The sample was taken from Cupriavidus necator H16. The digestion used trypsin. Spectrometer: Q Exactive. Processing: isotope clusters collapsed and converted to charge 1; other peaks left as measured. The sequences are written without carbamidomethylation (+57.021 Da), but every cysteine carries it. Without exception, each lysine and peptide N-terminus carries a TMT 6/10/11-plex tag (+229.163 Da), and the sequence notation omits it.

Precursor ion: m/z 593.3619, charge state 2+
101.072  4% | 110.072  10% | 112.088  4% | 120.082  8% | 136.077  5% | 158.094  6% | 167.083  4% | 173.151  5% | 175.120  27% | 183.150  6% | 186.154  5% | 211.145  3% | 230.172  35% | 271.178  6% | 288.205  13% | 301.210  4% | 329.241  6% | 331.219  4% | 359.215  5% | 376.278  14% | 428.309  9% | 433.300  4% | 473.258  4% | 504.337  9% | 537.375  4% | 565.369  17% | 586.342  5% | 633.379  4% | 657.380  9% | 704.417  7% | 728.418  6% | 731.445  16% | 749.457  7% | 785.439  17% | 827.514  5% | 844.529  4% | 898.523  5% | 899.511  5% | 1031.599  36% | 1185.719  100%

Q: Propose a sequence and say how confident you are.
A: ENLAAGILR, near certain

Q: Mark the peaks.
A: 112.088 imm(R-NH3) | 158.094 y1-NH3+ | 175.120 y1+ | 230.172 intact tag | 271.178 y2-NH3+ | 288.205 y2+ | 331.219 a1+ | 359.215 b1+ | 473.258 b2+ | 586.342 b3+ | 657.380 b4+ | 728.418 b5+ | 785.439 b6+ | 827.514 y8+ | 898.523 b7+ | 1185.719 parent+

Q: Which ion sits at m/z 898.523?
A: m/z 898.523 = b7+; the first 7 residues (ENLAAGI), charge 1+.

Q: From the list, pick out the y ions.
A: y1, y2 and y8.